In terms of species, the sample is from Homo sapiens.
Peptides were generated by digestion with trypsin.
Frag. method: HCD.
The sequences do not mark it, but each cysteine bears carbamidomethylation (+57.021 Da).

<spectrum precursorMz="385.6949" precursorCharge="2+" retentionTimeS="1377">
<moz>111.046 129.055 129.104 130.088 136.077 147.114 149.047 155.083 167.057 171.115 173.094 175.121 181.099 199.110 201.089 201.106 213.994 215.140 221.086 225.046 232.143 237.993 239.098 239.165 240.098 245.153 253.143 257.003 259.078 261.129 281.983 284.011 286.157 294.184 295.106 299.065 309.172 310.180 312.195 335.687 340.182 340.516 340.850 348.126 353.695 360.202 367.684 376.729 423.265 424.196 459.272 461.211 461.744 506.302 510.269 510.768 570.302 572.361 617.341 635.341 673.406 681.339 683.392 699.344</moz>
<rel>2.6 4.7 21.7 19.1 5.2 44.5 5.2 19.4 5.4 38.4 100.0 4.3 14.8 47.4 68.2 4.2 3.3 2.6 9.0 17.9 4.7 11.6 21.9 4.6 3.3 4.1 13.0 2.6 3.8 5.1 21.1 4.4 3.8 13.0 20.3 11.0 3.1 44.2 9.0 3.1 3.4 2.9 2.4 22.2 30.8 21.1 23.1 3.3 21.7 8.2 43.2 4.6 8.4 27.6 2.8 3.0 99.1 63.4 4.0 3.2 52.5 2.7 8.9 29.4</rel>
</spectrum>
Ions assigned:
147.11 y_1
310.18 y_2
423.27 y_3
570.30 y_4
699.34 y_5
201.09 b_2
348.13 b_3
461.21 b_4
129.10 y_1-18
130.09 y_1-17
506.30 y_4-64
681.34 y_5-18
173.09 a_2
353.70 precursor-64^2
261.13 internal M(ox)L
424.20 internal M(ox)LY
136.08 imm Y
Proposed peptides: {"AEM(ox)LYK": "99%"}
PTMs: oxidation on M3
Monoisotopic mass: 769.3680 Da
Error: +9.4 ppm
Bonds covered: 5 of 5
Protein match: Histidine--tRNA ligase, mitochondrial (HARS2, P49590)
Protein's organism: Homo sapiens
Apparently also in the isolation window: PTIVQGR (2+, m/z 385.73): y_1 175.12, b_2 199.11, y_2 232.14, b_3 312.20, y_3 360.20, y_4 459.27, y_5 572.36, y_6 673.41